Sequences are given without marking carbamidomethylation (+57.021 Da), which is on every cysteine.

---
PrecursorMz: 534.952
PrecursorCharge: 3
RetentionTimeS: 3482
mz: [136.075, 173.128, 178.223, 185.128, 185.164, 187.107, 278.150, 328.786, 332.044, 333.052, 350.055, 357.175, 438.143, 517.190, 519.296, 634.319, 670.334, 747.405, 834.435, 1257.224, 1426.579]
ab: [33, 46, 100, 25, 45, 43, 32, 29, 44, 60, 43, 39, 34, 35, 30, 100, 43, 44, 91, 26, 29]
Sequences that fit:
1) LVDVDAGVSLDQLMK 90%
Modified residues: none
Monoisotopic mass: 1601.8335 Da
Matched intensity: 44%
Bonds covered: 6 of 14
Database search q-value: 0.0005
Source protein: Decaprenylphosphoryl-beta-D-ribose oxidase (dprE1, A0R607)
Residues: 88-102
Species: Mycolicibacterium smegmatis
Observed mass: 1601.834 Da
Fragment annotation: y2 = 278.150, y4 = 519.296, y5 = 634.319, y6 = 747.405, y7 = 834.435, b7 = 670.334, a2 = 185.164, int(LDQ) = 357.175

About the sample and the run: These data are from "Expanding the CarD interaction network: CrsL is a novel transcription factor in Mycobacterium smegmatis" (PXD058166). The sample under study is from Mycolicibacterium smegmatis. Sample details: material: cells; genotype: CarD-FLAG; treatment: anhydrotetracycline induction; dose: 1 ng/mL anhydrotetracycline; time: stationary phase (24 h); medium: Middlebrook 7H9 with 0.2% glycerol and 0.05% Tween 80; extract: anti-FLAG immunoprecipitation eluate. The digest was prepared with trypsin. MS2 spectra: HCD, acquired on Orbitrap Fusion Lumos.